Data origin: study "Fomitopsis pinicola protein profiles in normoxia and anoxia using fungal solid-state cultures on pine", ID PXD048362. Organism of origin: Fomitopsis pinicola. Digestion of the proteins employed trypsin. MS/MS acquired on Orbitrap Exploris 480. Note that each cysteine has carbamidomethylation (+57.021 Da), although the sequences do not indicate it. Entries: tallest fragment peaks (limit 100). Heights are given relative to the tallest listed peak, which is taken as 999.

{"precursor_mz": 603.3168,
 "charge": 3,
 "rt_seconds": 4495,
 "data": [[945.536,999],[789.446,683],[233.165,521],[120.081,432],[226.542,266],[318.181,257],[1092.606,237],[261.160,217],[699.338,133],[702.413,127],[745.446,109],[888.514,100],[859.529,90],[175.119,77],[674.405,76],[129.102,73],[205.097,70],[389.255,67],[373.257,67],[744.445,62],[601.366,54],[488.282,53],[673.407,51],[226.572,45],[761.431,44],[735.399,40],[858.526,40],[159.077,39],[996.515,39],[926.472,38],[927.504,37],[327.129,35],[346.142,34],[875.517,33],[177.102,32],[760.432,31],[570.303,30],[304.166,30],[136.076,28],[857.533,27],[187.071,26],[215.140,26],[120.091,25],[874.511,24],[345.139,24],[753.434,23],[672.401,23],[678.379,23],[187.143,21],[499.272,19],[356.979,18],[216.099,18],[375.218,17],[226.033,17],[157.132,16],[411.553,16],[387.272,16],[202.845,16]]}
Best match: RVGADAEIGGFGGVFDLK
Match confidence: probable
Close rivals: n/a
Mods: none; Molecular formula: C81H126N22O25; Mass error: +1.2 ppm; Backbone bonds with an ion: 8 of 17; Precursor neutral mass: 1806.929 Da; Order not fixed by the main ion series: R1-D5, G13-F15, D16-K18
Marked peaks: y3 = 375.218, y6 = 678.379, y7 = 735.399, y10 = 996.515, b5 = 499.272, b6 = 570.303, b7 = 699.338, b10 = 926.472, y1-H2O = 129.102, b2-NH3^2 = 120.081
Probable second peptide in the scan: IFGVSTLDVVR/2 at m/z 603.35, with y1 = 175.119, b2 = 261.160, b3 = 318.181, y3 = 373.257, y4 = 488.282, y5 = 601.366, y6 = 702.413, y7 = 789.446, y8 = 888.514, y9 = 945.536, y10 = 1092.606